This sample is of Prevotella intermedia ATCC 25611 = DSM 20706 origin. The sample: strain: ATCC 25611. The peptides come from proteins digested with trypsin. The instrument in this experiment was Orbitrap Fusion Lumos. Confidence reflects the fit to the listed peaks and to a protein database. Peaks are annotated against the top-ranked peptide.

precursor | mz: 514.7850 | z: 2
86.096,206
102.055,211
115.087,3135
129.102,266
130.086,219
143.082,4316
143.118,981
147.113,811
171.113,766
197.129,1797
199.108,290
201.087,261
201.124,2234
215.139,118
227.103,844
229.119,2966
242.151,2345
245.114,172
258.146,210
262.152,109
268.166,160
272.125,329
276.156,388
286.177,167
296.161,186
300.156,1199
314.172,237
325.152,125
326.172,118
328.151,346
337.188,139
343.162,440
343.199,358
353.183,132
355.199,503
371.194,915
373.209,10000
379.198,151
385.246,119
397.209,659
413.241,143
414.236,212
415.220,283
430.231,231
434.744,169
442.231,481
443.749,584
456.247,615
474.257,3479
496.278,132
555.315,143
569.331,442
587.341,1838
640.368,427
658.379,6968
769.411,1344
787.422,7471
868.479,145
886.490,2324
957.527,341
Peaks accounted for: 147.113 is y1 +K, 276.156 is y2 +E, 373.209 is y3 +P, 474.257 is y4 +T, 587.341 is y5 +L, 658.379 is y6 +A, 787.422 is y7 +E, 886.490 is y8 +V, 443.749 is y8^2, 957.527 is y9 +A, 143.082 is b2 +AA, 242.151 is b3 +V, 371.194 is b4 +E, 442.231 is b5 +A, 555.315 is b6 +L, 129.102 is y1-H2O, 130.086 is y1-NH3, 258.146 is y2-H2O, 355.199 is y3-H2O, 456.247 is y4-H2O, 569.331 is y5-H2O, 640.368 is y6-H2O, 769.411 is y7-H2O, 868.479 is y8-H2O, 434.744 is y8-H2O^2, 353.183 is b4-H2O, 115.087 is a2, 343.199 is a4, 414.236 is a5, 143.118 is internal AV-CO, 171.113 is internal AV, 197.129 is internal LT-H2O, 199.108 is internal TP, 201.087 is internal EA, 201.124 is internal VE-CO, 215.139 is internal LT, 227.103 is internal PE, 229.119 is internal VE, 268.166 is internal ALT-H2O, 286.177 is internal ALT, 296.161 is internal EAL-H2O, 300.156 is internal AVE, 314.172 is internal EAL, 328.151 is internal TPE, 413.241 is internal VEAL, 415.220 is internal EALT, 86.096 is Imm-L/I, 102.055 is Imm-E
First choice: AAVEALTPEK, probability 99%
Calculated monoisotopic mass: 1027.5550 Da
Precursor error: +0.5 ppm
Matched intensity: 96%
Bonds covered: 9 of 9
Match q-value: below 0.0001
Observed mass: 1027.555 Da
Residues the ladder does not order: none